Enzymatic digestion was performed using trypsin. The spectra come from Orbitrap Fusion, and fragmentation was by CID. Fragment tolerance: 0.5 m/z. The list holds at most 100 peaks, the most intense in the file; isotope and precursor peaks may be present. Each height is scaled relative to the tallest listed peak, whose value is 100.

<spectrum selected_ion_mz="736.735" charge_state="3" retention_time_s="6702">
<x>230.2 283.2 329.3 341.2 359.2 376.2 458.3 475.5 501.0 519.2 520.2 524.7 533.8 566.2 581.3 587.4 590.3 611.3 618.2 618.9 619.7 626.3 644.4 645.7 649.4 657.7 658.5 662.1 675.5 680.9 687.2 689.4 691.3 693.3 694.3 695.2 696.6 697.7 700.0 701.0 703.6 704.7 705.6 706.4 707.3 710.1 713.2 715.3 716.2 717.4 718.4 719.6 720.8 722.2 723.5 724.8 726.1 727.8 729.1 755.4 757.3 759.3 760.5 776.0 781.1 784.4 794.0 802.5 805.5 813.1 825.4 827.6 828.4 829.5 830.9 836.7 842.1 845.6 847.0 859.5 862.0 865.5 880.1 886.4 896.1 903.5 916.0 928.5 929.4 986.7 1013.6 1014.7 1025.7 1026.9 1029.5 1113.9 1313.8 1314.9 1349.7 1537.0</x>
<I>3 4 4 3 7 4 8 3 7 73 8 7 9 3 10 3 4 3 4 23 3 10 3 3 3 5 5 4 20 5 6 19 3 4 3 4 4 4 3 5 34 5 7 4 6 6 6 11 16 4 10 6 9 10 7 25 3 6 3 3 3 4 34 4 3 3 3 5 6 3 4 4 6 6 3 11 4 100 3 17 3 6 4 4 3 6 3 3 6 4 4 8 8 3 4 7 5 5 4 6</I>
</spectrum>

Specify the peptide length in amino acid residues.
Its length is 20 residues.

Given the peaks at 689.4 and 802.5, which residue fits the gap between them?
gap=113.1; residue=leucine or isoleucine (L/I); residue mass=113.1

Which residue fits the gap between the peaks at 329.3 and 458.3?
Observed 129.0, residue mass 129.0, matched to glutamate (E).

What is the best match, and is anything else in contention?
(tmt)-VEPAPAANSLGLGLK(ac)PGQSM
Est. probability: 99%

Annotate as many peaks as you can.
y5 519.2, y6 689.4, y7 802.5, y8 859.5, y10 1029.5, y17++ 827.6, b1 329.3, b2 458.3, b4 626.3, b7 865.5, b9++ 533.8, b11++ 618.9, b12 1349.7, b12++ 675.5, b13++ 703.6, b14++ 760.5, b15++ 845.6, b18++ 986.7, y7-H2O 784.4, b10-H2O++ 581.3, b15-H2O++ 836.7, y5 13C 520.2

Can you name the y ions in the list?
y5, y6, y7, y8, y10 and y17.